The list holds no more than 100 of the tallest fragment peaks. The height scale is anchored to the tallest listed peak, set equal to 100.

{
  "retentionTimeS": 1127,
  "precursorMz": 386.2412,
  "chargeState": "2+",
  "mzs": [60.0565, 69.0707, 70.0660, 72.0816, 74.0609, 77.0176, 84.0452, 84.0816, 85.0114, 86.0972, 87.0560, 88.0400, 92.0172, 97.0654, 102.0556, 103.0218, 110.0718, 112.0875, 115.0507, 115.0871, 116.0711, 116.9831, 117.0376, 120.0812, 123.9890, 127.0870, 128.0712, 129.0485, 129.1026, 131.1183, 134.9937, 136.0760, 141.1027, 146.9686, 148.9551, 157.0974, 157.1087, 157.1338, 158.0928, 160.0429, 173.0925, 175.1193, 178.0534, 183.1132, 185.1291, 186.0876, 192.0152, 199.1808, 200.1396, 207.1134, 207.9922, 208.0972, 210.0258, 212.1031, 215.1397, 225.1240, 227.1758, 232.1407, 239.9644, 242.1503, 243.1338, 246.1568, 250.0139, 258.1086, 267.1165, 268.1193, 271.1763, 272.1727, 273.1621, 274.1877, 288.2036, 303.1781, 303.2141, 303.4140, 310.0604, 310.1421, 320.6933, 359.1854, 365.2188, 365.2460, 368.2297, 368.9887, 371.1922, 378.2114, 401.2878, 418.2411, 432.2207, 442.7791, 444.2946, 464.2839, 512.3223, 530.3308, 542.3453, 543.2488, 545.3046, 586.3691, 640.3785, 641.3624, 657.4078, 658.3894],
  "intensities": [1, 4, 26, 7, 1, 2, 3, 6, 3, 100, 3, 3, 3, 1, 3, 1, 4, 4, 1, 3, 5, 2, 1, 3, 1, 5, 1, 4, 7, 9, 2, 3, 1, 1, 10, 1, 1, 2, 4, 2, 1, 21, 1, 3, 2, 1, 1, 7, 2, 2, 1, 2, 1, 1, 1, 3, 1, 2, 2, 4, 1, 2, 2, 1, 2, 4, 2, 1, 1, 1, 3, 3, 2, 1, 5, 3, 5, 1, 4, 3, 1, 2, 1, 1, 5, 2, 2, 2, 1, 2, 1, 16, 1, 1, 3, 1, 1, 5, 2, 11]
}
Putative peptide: LIIEGAR [near certain]
Mods: none; Elemental formula: C34H62N10O10; Calculated monoisotopic mass: 770.4650 Da; Precursor error: +3.6 ppm; Explained intensity: 43%; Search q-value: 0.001; From protein: UvrABC system protein A (uvrA, A0A0S4KY39); Position in protein: 25-31; Precursor neutral mass: 770.468 Da; Order not shown by the fragments: none
Fragment annotation: [(86.0972, "L/I immonium"), (175.1193, "y1"), (658.3894, "y6"), (199.1808, "a2"), (320.6933, "y6-H2O++"), (641.3624, "y6-NH3"), (112.0875, "R-NH3 immonium"), (158.0928, "y1-NH3"), (545.3046, "y5"), (84.0452, "E-H2O immonium"), (303.1781, "y3"), (102.0556, "E immonium"), (432.2207, "y4"), (246.1568, "y2"), (227.1758, "b2"), (640.3785, "y6-H2O"), (258.1086, "internal EGA"), (157.1087, "y1-H2O"), (371.1922, "internal IEGA")]

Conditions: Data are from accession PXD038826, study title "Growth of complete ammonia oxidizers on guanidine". The specimen is from Candidatus Nitrospira inopinata. Proteolysis was carried out with trypsin. Fragmentation was carried out by HCD, with Q Exactive HF as the instrument.